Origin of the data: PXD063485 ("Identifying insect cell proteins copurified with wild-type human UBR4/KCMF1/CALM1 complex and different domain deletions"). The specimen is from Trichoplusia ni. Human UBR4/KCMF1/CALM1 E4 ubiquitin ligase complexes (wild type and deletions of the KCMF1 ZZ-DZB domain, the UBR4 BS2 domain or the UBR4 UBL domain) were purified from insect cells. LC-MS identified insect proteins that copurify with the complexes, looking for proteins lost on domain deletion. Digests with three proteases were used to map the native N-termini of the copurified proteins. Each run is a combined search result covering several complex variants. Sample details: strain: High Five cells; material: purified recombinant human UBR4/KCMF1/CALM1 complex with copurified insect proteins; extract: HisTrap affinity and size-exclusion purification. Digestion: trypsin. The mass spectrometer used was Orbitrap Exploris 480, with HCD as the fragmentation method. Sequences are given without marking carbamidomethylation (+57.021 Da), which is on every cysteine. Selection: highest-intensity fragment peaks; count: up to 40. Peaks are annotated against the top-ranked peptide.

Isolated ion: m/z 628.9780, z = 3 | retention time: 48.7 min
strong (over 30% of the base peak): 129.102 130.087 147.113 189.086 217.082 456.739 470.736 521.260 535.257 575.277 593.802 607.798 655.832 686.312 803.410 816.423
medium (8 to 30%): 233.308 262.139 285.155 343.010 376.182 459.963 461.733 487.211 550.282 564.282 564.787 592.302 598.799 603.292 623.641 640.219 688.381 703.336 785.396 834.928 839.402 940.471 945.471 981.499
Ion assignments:
y1 147.113
y2 262.139
y3 376.182
y5 575.277
y6 703.336
y7 816.423
y8 945.471
y13^2 785.396
y14^2 834.928
b2 217.082
b5 603.292
b7 803.410
b8 940.471
b8^2 470.736
b9^2 535.257
b11^2 655.832
y1-H2O 129.102
y1-NH3 130.087
y4-NH3 487.211
y6-NH3 686.312
b8-H2O^2 461.733
a2 189.086
Peptide: SEVMRISHELQAQNDK
Estimated probability: 99%
Modified residues: none | Elemental formula: C77H129N25O28S | Calculated monoisotopic mass: 1883.9160 Da | Backbone bonds with an ion: 11 of 15 | From protein: 26S proteasome regulatory subunit 6A-B (LOC113504711, A0A7E5WRJ3) | Position in protein: 46-61 | Taxon: Trichoplusia ni